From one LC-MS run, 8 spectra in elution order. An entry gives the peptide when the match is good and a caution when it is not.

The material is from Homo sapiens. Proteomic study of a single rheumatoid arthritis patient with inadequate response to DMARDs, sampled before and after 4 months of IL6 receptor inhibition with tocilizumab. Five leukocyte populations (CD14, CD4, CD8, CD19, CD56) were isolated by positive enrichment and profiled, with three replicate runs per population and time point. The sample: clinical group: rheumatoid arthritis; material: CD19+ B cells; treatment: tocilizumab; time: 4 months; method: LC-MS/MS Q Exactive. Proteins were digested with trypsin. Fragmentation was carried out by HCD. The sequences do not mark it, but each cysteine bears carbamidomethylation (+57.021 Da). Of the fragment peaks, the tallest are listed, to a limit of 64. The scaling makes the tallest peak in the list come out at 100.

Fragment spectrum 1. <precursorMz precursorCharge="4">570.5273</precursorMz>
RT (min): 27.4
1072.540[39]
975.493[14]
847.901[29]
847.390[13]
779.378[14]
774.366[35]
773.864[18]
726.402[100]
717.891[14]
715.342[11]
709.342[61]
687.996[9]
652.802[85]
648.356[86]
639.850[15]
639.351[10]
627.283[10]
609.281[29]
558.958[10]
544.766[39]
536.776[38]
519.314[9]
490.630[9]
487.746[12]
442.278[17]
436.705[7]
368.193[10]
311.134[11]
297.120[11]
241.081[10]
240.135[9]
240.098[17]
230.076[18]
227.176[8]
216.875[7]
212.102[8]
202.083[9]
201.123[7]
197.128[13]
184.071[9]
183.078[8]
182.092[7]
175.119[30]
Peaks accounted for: 175.119 (y1 +R) | 442.278 (y4 +PGL) | 544.766 (y9++) | 609.281 (y10++ +E) | 709.342 (y12++ +LS) | 773.864 (y13++ +E) | 847.390 (y14++ +F) | 487.746 (b8++) | 652.802 (b11++ +SEN) | 182.092 (b2-H2O) | 183.078 (b2-NH3) | 311.134 (b3-NH3) | 715.342 (b6-NH3) | 774.366 (y13++ iso1)
Proposed peptide: QAQEKFELSENCSERPGLR at M+1, probable
Molecular formula: C94H152N30O34S | Observed mass: 2278.080 Da (M+1 peak) | Residues whose order the peaks leave open: Q1-K5, C12-R15, P16-L18

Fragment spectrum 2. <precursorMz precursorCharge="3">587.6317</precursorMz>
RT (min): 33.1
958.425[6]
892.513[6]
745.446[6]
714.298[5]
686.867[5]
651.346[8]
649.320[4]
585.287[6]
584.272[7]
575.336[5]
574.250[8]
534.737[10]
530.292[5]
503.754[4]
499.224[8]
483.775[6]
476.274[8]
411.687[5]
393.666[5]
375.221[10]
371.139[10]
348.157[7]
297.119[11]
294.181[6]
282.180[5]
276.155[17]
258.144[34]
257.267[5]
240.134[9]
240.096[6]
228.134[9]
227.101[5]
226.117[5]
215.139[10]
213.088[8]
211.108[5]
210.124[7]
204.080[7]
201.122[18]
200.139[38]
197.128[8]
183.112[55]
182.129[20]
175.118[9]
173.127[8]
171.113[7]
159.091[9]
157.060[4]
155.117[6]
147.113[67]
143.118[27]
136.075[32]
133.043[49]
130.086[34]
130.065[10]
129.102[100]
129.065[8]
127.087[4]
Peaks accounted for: 147.113 (y1 +K) | 276.155 (y2 +E) | 375.221 (y3 +V) | 476.274 (y4 +T) | 575.336 (y5 +V) | 745.446 (y7 +AV) | 892.513 (y8 +F) | 651.346 (y12++) | 686.867 (y13++ +A) | 228.134 (b2 +QV) | 129.102 (y1-H2O) | 130.086 (y1-NH3) | 258.144 (y2-H2O) | 210.124 (b2-H2O) | 211.108 (b2-NH3) | 371.139 (b3-NH3) | 499.224 (b9-H2O++) | 534.737 (b10-H2O++) | 584.272 (b11-H2O++) | 200.139 (a2) | 133.043 (imm(C(cam)))
Proposed peptide: QVCAGNTHFAVVTVEK at M+1, probable
Molecular formula: C76H122N22O24S | Observed mass: 1759.873 Da (M+1 peak) | Residues whose order the peaks leave open: Q1-V2, G5-H8, A10-V11

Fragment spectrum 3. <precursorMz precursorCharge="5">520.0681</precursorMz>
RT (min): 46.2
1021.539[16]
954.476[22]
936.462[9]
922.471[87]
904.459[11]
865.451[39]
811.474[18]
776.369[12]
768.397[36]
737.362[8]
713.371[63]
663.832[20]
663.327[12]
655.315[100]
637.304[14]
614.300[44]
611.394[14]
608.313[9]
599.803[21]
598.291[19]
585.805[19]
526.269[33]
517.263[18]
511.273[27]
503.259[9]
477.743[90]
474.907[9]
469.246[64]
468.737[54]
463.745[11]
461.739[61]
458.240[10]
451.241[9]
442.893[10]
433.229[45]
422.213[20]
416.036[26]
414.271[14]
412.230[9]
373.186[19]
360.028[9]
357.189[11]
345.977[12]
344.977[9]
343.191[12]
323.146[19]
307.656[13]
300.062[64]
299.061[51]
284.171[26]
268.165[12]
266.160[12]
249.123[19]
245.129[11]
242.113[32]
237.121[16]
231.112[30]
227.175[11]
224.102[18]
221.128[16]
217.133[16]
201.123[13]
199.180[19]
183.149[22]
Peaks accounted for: 284.171 (y2 +HK) | 412.230 (y4 +GA) | 469.246 (y5 +G) | 598.291 (y6 +E) | 655.315 (y7 +G) | 768.397 (y8 +L) | 865.451 (y9 +P) | 433.229 (y9++) | 922.471 (y10 +G) | 461.739 (y10++) | 1021.539 (y11 +V) | 511.273 (y11++) | 614.300 (b5) | 307.656 (b5++) | 713.371 (b6 +V) | 357.189 (b6++) | 954.476 (b9 +PGS) | 477.743 (b9++) | 526.269 (b10++ +P) | 599.803 (b11++ +F) | 663.832 (b12++ +Q) | 442.893 (b12+++) | 737.362 (b13++ +F) | 266.160 (y2-H2O) | 637.304 (y7-H2O) | 904.459 (y10-H2O) | 936.462 (b9-H2O) | 468.737 (b9-H2O++) | 517.263 (b10-H2O++) | 201.123 (internal TV) | 217.133 (internal PF-CO) | 221.128 (internal FT-CO) | 224.102 (internal PGS-H2O) | 231.112 (internal FT-H2O) | 242.113 (internal PGS) | 245.129 (internal PF) | 249.123 (internal FT) | 268.165 (internal GPL) | 323.146 (internal GQH) | 373.186 (internal PFQ) | 422.213 (internal GQHV) | 451.241 (internal KGQH)
Proposed peptide: YKGQHVPGSPFQFTVGPLGEGGAHK at M+1, probable
Molecular formula: C119H175N33O33 | Observed mass: 2595.304 Da (M+1 peak) | Residues whose order the peaks leave open: Y1-H5, P7-S9, G22-A23, H24-K25

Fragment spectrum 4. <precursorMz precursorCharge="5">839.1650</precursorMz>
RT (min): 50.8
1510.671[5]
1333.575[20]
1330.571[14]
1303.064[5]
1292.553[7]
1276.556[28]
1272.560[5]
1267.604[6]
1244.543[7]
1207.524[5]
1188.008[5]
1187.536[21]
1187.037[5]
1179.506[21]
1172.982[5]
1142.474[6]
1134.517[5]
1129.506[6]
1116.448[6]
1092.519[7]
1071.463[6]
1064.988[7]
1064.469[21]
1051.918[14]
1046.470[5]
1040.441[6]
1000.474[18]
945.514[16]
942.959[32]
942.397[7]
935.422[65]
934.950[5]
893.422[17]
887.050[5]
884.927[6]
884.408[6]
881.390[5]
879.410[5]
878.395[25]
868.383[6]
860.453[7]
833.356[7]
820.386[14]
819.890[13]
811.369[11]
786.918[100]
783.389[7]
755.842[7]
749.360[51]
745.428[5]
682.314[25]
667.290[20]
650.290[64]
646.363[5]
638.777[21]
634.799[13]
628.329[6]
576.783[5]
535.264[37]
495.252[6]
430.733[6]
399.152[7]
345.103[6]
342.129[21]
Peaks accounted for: 535.264 (y4) | 650.290 (y5 +D) | 749.360 (y6 +V) | 878.395 (y7 +E) | 935.422 (y8 +G) | 1064.469 (y9 +E) | 1179.506 (y10 +D) | 1276.556 (y11 +P) | 638.777 (y11++) | 1333.575 (y12 +G) | 667.290 (y12++) | 646.363 (b5) | 745.428 (b6 +V) | 860.453 (b7 +D) | 430.733 (b7++) | 495.252 (b8++ +E) | 576.783 (b9++ +Y) | 1267.604 (b10 +D) | 1510.671 (b12 +EN) | 755.842 (b12++) | 819.890 (b13++ +K) | 893.422 (b14++ +F) | 942.959 (b15++ +V) | 1000.474 (b16++ +D) | 1064.988 (b17++ +E) | 1129.506 (b18++ +E) | 1187.037 (b19++ +D) | 887.050 (b23+++) | 1046.470 (y9-H2O) | 811.369 (b13-NH3++) | 884.408 (b14-H2O++) | 884.927 (b14-NH3++) | 1292.553 (b22-H2O++) | 342.129 (internal PDE) | 345.103 (internal DGGD) | 399.152 (internal GPDE) | 820.386 (b13++ iso1) | 1187.536 (b19++ iso1)
Proposed peptide: FRKVDVDEYDENKFVDEEDGGDGQAGPDEGEVDSCLR at M+1, probable
Molecular formula: C174H260N48O71S | Observed mass: 4190.789 Da (M+1 peak) | Residues whose order the peaks leave open: F1-D5, E11-N12, G20-G23, Q24-A25, S34-R37

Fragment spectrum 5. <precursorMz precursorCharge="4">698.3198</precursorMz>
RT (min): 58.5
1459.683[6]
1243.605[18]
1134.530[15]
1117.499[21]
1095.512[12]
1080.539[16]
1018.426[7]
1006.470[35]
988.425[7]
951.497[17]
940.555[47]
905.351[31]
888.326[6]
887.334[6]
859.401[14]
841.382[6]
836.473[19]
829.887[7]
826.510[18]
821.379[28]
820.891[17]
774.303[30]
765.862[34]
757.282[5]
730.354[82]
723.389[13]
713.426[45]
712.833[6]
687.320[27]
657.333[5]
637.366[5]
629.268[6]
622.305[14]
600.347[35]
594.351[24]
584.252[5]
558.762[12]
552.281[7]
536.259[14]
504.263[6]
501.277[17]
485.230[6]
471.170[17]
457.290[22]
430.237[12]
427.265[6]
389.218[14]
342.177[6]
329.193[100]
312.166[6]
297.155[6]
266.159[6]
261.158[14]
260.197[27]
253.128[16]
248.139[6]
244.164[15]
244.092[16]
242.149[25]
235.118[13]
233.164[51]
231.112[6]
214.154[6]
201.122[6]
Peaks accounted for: 329.193 (y3 +PGR) | 457.290 (y4 +K) | 594.351 (y5 +H) | 723.389 (y6 +E) | 836.473 (y7 +L) | 951.497 (y8 +D) | 1080.539 (y9 +E) | 1243.605 (y10 +Y) | 622.305 (y10++) | 1459.683 (y12 +SE) | 730.354 (y12++) | 765.862 (y13++ +A) | 829.887 (y14++ +Q) | 242.149 (b2 +QL) | 485.230 (b4 +DQ) | 774.303 (b6 +CE) | 905.351 (b7 +M) | 1018.426 (b8 +I) | 312.166 (y3-NH3) | 820.891 (y14-H2O++) | 821.379 (y14-NH3++) | 757.282 (b6-NH3) | 887.334 (b7-H2O) | 888.326 (b7-NH3) | 214.154 (a2) | 244.092 (internal DQ) | 266.159 (internal HK)
Proposed peptide: QLDQCEMILQASEYEDLEHKPGR at M+1, favoured / QLDQCEMILQ[Deamidated]ASEYEDLEHKPGR, outside chance
Observed mass: 2789.250 Da (M+1 peak)

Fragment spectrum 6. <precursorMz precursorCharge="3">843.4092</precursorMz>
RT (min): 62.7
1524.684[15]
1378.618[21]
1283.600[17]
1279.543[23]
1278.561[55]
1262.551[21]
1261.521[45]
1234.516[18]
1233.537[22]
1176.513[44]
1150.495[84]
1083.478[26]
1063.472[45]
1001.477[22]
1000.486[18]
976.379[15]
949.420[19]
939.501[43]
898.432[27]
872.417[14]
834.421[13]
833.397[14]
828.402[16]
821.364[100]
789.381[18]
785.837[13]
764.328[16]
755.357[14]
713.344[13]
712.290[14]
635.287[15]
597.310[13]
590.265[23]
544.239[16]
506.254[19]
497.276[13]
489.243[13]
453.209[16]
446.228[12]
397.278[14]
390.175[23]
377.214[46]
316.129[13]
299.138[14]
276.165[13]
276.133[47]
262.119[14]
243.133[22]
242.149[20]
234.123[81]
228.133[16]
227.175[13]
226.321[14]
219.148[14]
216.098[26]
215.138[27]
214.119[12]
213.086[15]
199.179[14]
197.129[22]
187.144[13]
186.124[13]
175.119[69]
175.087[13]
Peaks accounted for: 175.119 (y1 +R) | 276.165 (y2 +T) | 377.214 (y3 +T) | 506.254 (y4 +E) | 635.287 (y5 +E) | 764.328 (y6 +E) | 821.364 (y7 +G) | 949.420 (y8 +Q) | 1063.472 (y9 +N) | 1150.495 (y10 +S) | 1278.561 (y11 +Q) | 1524.684 (y13 +FV) | 713.344 (y19+++) | 276.133 (b2 +FQ) | 390.175 (b3 +N) | 489.243 (b4 +V) | 789.381 (b7 +NSV) | 1261.521 (y11-NH3) | 872.417 (b8-H2O) | 186.124 (internal NV-CO) | 187.144 (internal TI-CO) | 197.129 (internal TI-H2O) | 214.119 (internal NV) | 215.138 (internal TI) | 216.098 (internal QS) | 228.133 (internal VQ)
Proposed peptide: FQNVNSVTIFVQSNQGEEETTR at M+1, probable
Molecular formula: C107H167N31O40 | Observed mass: 2527.206 Da (M+1 peak) | Residues whose order the peaks leave open: F1-Q2, N5-V7, T8-I9, F10-V11

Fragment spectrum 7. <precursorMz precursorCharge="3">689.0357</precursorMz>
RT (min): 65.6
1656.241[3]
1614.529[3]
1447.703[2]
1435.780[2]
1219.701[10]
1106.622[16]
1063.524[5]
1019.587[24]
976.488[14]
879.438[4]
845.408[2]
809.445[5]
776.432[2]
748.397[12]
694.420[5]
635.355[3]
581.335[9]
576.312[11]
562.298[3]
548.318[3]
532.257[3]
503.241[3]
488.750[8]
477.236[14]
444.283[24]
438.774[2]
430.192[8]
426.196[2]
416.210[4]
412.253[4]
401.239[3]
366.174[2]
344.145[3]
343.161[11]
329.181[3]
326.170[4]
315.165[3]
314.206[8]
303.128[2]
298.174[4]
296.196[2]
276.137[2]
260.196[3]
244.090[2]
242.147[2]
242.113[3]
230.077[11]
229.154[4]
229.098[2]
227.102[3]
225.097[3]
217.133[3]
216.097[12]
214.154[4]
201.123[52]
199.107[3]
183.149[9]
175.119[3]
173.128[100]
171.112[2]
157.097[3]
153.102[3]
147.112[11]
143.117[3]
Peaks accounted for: 147.112 (y1 +K) | 260.196 (y2 +L) | 444.283 (y4 +PS) | 581.335 (y5 +H) | 694.420 (y6 +L) | 809.445 (y7 +D) | 1019.587 (y9 +PL) | 1106.622 (y10 +S) | 1219.701 (y11 +L) | 201.123 (b2 +TV) | 315.165 (b3 +N) | 430.192 (b4 +D) | 845.408 (b8) | 173.128 (a2) | 214.154 (internal QL-CO) | 216.097 (internal SQ) | 230.077 (internal ND) | 242.147 (internal QL) | 298.174 (internal LSP) | 303.128 (internal SSQ) | 326.170 (internal PLD) | 329.181 (internal SQL) | 343.161 (internal NDL) | 366.174 (internal DLH) | 416.210 (internal LSSQ) | 576.312 (internal PLDLH)
Proposed peptide: TVNDLSSQLSPLDLHPSLK at M+1, probable
Molecular formula: C90H150N24O31 | Observed mass: 2064.085 Da (M+1 peak) | Residues whose order the peaks leave open: T1-V2, L5-Q8, P11-L12, P16-S17

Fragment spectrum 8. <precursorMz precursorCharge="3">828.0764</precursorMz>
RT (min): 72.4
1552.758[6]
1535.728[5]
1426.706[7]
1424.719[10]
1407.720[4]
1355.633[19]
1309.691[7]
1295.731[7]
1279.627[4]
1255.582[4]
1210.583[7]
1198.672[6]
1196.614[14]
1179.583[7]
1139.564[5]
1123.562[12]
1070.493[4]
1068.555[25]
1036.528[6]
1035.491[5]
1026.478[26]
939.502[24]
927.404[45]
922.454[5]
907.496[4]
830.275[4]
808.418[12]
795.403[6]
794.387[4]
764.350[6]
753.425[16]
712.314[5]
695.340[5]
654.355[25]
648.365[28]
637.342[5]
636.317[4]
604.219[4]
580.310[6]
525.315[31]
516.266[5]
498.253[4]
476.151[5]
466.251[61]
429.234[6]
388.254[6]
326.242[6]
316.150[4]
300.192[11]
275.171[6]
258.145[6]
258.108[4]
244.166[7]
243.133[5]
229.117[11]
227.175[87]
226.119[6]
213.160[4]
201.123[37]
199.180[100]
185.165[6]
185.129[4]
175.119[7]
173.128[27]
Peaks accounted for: 275.171 (y2 +QK) | 388.254 (y3 +L) | 525.315 (y4 +H) | 654.355 (y5 +E) | 753.425 (y6 +V) | 939.502 (y7 +W) | 1068.555 (y8 +E) | 1196.614 (y9 +Q) | 1309.691 (y10 +L) | 1424.719 (y11 +D) | 1552.758 (y12 +Q) | 227.175 (b2 +IL) | 326.242 (b3 +V) | 258.145 (y2-NH3) | 1179.583 (y9-NH3) | 1535.728 (y12-NH3) | 1026.478 (y16-NH3++) | 199.180 (a2) | 185.165 (internal LV-CO) | 213.160 (internal LV) | 258.108 (internal QE) | 300.192 (internal LVS)
Proposed peptide: ILVSCNNQQDLQEWVEHLQK at M+1, probable
Molecular formula: C107H169N31O35S | Observed mass: 2481.207 Da (M+1 peak) | Residues whose order the peaks leave open: S4-Q8, Q19-K20
Likely also present: IDDTSSEVLDELYR (2+), giving 175.119 (y1) | 229.117 (b2) | 580.310 (y4) | 695.340 (y5) | 808.418 (y6) | 1036.528 (y8) | 1123.562 (y9)